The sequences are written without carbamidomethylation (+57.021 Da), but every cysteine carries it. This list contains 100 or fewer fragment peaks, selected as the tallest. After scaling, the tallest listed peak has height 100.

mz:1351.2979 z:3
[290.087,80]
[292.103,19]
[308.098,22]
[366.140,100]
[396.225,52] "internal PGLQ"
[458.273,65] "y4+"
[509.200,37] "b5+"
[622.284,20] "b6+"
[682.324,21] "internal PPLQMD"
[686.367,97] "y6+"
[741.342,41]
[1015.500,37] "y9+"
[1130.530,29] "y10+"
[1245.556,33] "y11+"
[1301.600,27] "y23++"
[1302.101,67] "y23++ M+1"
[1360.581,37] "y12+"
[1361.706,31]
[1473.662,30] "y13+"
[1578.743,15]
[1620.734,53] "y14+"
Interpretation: (-17.03)-QNEPGLQTEDVQKPPLQMDNSVFLDDDSNQPMPVSR - 90%
Mods: cyclisation to pyroglutamate on the N-terminus
Monoisotopic mass: 4050.8575 Da
Explained intensity: 66%
Species: Homo sapiens
Precursor neutral mass: 4050.872 Da
Order taken from the database: Q1-G5, Q7-K13, P14-V22, S28-Q30, P31-M32, P33-R36

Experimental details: Taxonomy: Homo sapiens. Recorded for this sample: strain: U2OS; material: cells; genotype: stable HA-RelA expression; treatment: etoposide; dose: 50 µM; time: 120 min; medium: DMEM with 10% FBS; extract: anti-HA RelA immunoprecipitation, TiO2 phosphopeptide enrichment. Digestion protease: trypsin. Instrument: Q Exactive HF; fragmentation: HCD.